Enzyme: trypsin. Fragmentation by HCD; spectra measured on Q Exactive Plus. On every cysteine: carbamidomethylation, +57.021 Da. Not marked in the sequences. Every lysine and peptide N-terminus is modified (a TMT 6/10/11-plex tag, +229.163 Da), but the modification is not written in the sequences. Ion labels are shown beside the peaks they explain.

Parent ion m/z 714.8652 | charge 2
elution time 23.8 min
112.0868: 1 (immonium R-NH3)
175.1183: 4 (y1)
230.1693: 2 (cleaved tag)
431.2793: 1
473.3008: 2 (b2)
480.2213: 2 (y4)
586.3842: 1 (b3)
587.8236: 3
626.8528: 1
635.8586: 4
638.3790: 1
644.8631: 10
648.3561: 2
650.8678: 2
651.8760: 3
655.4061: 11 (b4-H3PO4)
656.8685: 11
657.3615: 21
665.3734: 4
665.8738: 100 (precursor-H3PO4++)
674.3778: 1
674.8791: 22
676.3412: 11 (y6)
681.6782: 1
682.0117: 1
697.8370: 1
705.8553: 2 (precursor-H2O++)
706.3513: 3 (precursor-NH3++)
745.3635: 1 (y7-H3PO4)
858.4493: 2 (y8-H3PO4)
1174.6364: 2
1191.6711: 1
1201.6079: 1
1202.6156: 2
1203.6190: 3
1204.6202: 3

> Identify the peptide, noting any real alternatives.
SRLS(+79.97)PVSMSR, probability 99%